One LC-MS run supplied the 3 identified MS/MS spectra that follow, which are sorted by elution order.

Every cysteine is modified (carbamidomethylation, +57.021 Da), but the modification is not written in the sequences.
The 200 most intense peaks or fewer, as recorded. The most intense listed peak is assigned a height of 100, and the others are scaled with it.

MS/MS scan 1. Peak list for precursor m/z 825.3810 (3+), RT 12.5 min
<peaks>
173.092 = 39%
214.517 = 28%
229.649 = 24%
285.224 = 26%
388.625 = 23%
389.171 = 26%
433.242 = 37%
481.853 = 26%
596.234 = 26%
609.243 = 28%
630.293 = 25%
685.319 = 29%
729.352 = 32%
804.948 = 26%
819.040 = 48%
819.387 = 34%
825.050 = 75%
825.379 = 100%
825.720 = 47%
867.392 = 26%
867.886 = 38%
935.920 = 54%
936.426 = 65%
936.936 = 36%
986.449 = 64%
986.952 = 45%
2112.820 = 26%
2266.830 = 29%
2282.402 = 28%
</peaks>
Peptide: ATDTLTHATAHAHEHGHHDAGGTK isolated at M+1 (0.90)
Matched intensity: 68%
Neutral mass: 2473.121 Da (M+1 peak)
Residues the ladder does not order: A1-T2, D3-T4, A8-E14, H15-H17, H18-D19, A20-K24
Identified fragments: 173.09: b2, 389.17: b4, 433.24: y5, 685.32: y7, 729.35: b14(2+), 819.04: p-18(3+), 819.39: p-17(3+), 825.05: p(3+), 825.38: p(3+) iso1, 825.72: p(3+) iso2, 867.39: y17(2+), 867.89: y17(2+) iso1, 935.92: y18(2+), 936.43: y18(2+) iso1, 986.45: y19(2+), 986.95: y19(2+) iso1

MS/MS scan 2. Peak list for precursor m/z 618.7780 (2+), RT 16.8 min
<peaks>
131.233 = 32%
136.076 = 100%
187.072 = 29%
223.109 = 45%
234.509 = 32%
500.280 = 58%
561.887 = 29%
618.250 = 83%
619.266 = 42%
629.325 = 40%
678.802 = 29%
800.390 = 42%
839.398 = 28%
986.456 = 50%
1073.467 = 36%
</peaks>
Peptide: YSGEGNEPVER (0.99)
Matched intensity: 59%
Neutral mass: 1235.541 Da
Residues the ladder does not order: G3-E4, G5-N6, P8-R11
Identified fragments: 136.08: immonium Y, 187.07: int(GE), 223.11: a2, 500.28: y4, 629.33: y5, 800.39: y7, 986.46: y9, 1073.47: y10

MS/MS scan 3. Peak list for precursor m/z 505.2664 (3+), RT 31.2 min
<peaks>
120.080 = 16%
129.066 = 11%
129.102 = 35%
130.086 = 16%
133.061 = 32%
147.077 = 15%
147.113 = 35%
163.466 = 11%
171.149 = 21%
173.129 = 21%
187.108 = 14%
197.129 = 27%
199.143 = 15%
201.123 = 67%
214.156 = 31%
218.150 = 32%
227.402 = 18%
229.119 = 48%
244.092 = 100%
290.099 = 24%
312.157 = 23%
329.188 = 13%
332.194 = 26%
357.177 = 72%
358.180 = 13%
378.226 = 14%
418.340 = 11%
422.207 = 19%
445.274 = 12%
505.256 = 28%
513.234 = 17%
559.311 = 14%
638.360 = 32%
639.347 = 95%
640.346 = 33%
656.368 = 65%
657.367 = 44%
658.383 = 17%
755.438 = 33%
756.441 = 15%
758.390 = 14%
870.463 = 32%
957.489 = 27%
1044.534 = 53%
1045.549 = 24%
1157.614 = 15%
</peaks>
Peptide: IDQLSSDVQT(-h2o)LNAK (0.90)
Matched intensity: 72%
Neutral mass: 1512.777 Da
Residues the ladder does not order: I1-D2, Q9-T10
Identified fragments: 129.10: y1-18, 130.09: y1-17, 147.11: y1, 197.13: int(T(-h2o)L), 201.12: a2, 218.15: y2, 229.12: b2, 244.09: int(DQ), 290.10: int(SSD), 329.19: a3, 332.19: y3, 357.18: b3, 358.18: b3 iso1, 378.23: y7(2+), 445.27: y4, 638.36: y6-18, 639.35: y6-17, 640.35: y6-17 iso1, 656.37: y6, 657.37: y6 iso1, 755.44: y7, 756.44: y7 iso1, 870.46: y8, 957.49: y9, 1044.53: y10, 1157.61: y11

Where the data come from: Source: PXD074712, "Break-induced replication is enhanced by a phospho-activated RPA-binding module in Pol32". Organisms in this study: Escherichia coli and Saccharomyces cerevisiae. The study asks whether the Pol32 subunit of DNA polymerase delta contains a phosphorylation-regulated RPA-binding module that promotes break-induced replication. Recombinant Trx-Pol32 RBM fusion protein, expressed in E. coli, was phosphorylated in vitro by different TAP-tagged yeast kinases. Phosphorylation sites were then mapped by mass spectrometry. Trx-Pol32 RBM kinase reactions were reduced with TCEP, alkylated with iodoacetamide, desalted, digested with trypsin, cleaned up on C18, with optional TiO2 phosphopeptide enrichment. nanoLC on PepMap Neo C18, Orbitrap Exploris 480 with FAIMS, DDA HCD. Experimental condition: material: recombinant Trx-Pol32 RBM (aa 248-264) fusion protein expressed in E. coli; treatment: in vitro kinase reaction with TAP-tagged Cdc5. Protein digestion was performed with trypsin. The instrument in this experiment was Orbitrap Exploris 480; ions were fragmented by HCD.